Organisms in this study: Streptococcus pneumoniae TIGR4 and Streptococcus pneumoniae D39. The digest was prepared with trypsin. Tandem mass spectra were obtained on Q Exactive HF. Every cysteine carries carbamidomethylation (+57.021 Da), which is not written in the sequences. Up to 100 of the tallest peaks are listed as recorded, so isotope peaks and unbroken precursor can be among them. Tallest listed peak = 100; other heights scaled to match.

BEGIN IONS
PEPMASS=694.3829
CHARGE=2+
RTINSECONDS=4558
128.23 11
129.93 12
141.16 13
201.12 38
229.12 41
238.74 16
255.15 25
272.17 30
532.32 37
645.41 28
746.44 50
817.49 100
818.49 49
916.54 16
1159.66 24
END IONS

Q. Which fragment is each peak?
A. 272.17: y2 +PR; 532.32: y4 +FL; 645.41: y5 +I; 817.49: y7 +AT; 229.12: b2 +VE; 255.15: y2-NH3; 201.12: a2; 818.49: y7 isotope

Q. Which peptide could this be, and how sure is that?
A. {"VEENVATIFLPR": "very high, 99%"}

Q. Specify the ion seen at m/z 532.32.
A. m/z: 532.32 | Ion: y4 | Description: the last 4 residues (FLPR), charge 1+